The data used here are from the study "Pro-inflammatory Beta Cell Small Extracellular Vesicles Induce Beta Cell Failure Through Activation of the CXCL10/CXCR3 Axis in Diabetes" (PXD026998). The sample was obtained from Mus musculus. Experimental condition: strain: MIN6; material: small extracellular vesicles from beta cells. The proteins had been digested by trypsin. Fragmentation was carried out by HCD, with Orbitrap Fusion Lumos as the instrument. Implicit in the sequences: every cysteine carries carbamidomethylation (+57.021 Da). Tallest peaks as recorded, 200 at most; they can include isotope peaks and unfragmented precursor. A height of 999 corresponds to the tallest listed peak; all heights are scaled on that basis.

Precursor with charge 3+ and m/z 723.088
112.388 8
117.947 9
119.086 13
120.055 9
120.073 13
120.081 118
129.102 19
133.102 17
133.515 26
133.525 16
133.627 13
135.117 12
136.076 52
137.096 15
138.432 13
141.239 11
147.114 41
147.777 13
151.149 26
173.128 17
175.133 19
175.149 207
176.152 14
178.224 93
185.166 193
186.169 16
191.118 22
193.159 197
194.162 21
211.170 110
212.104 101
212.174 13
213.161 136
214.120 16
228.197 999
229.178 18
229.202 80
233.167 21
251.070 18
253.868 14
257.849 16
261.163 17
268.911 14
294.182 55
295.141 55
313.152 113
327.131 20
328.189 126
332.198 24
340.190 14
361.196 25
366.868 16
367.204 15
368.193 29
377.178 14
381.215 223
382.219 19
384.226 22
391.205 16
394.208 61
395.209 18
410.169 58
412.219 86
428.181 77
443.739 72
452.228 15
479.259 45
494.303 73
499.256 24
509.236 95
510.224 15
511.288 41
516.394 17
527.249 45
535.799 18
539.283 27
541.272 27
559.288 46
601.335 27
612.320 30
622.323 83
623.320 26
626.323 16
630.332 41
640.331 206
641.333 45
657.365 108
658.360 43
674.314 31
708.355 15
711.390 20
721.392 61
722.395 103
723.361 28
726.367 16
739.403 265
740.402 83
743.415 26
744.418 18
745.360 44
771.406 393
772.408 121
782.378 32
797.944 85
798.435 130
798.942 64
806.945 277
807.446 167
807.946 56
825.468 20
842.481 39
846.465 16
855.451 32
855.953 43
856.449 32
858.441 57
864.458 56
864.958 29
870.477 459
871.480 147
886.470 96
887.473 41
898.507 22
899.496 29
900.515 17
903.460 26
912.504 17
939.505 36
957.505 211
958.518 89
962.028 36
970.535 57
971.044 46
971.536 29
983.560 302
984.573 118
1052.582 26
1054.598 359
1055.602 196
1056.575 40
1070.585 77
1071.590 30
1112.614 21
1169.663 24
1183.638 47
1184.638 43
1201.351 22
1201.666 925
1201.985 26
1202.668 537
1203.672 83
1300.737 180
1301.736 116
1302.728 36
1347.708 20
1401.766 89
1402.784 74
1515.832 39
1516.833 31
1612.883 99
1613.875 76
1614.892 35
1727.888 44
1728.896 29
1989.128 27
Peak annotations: y1+ +K at 147.114, y2+ +F at 294.182, y3+ +S at 381.215, y4+ +I at 494.303, y5+ +Y at 657.365, y6+ +N at 771.406, y7+ +V at 870.477, y8+ +L at 983.560, y9+ +A at 1054.598, y10+ +F at 1201.666, y10++ at 601.335, y11+ +V at 1300.737, y13+ +NT at 1515.832, y14+ +P at 1612.883, y14++ at 806.945, y15++ +D at 864.458, y17++ +VL at 970.535, y1-H2O+ at 129.102, y5-NH3+ at 640.331, y14-H2O++ at 797.944, y14-NH3++ at 798.435, y15-H2O++ at 855.451, y17-NH3++ at 962.028, internal VL-CO at 185.166, internal PN at 212.104, internal VL at 213.161, internal VN at 214.120, internal PNT-H2O at 295.141, internal PNT at 313.152, internal DPN at 327.131, internal VLD at 328.189, internal FAL at 332.198, internal PNTV at 412.219, internal DPNT at 428.181, internal PNTVF at 559.288, internal PNTVFA at 630.332, imm. F at 120.081, imm. Y at 136.076, internal VL-CO isotope at 186.169, y3+ isotope at 382.219, y5-NH3+ isotope at 641.333, y6+ isotope at 772.408, y14-NH3++ isotope at 798.942, y14++ isotope at 807.446, y14++ 2nd isotope at 807.946, y15-H2O++ isotope at 855.953, y15-H2O++ 2nd isotope at 856.449, y15++ isotope at 864.958, y7+ isotope at 871.480, y17++ isotope at 971.044, y9+ isotope at 1055.602, y10+ isotope at 1202.668, y10+ 2nd isotope at 1203.672, y11+ isotope at 1301.736, y13+ isotope at 1516.833, y14+ isotope at 1613.875, y14+ 2nd isotope at 1614.892
Leading candidate: VKVLDPNTVFALVNYISFK (0.90)
PTMs: none
Calculated monoisotopic mass: 2166.2089 Da
Matched intensity: 58%
Bonds covered: 15 of 18
Protein match: Alpha-1-antiproteinase (SERPINA1, P34955)
Residues: 195-213
Taxon: Bos taurus
Neutral mass: 2166.242 Da